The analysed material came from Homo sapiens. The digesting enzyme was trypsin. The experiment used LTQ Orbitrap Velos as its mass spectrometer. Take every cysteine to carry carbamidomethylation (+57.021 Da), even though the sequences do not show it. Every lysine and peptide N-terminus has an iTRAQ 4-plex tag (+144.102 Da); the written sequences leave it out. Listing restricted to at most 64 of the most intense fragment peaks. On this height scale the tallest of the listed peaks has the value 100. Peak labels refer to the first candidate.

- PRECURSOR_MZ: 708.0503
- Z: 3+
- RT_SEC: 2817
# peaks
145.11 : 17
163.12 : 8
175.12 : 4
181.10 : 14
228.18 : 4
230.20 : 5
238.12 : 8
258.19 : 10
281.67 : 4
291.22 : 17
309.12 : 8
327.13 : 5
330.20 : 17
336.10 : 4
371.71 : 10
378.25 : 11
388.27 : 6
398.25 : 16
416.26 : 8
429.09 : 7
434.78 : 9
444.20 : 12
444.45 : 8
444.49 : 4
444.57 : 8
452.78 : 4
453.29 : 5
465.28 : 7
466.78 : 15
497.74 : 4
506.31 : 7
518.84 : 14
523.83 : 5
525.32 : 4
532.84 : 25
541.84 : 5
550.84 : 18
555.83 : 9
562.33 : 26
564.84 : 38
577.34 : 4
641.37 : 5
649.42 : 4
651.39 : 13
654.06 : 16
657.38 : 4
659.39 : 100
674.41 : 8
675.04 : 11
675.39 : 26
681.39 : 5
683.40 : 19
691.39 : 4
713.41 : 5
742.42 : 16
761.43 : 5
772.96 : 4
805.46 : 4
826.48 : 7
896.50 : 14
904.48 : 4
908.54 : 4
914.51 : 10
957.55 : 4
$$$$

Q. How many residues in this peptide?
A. A total of 16 residues.

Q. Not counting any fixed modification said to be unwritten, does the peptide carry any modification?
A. Yes; oxidation on M5 and phosphorylation on T11.

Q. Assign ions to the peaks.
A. y5 659.39; b8++ 564.84; p-H3PO4+++ 675.39; y4 562.33; b11-H3PO4++ 683.40; y1 291.22; y5++ 330.20; whole tag 145.11; y6-H3PO4 742.42; b3-H2O 398.25; b6++ 466.78; y8-H3PO4 896.50; y2 378.25; y6-H3PO4++ 371.71; b1 258.19; b8-H2O++ 555.83; b3 416.26; y3 465.28; a3 388.27; y5-H2O 641.37; PM(ox)KPV internal 713.41; a1 230.20; PGT(ph) internal 336.10; y8++ 497.74; y4++ 281.67

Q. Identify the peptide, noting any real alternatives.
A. LASPM(ox)KPVPGT(ph)PPSSK
How sure: 0.99

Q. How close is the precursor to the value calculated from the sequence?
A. The calculated m/z is 708.0496, so the error is +1.0 ppm.

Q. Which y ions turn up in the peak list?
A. y1, y2, y3, y4, y5 and y8.

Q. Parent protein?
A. Mediator of RNA polymerase II transcription subunit 1 (MED1, Q15648), residues 1205 to 1220.

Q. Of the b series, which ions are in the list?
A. b1, b3, b6 and b8.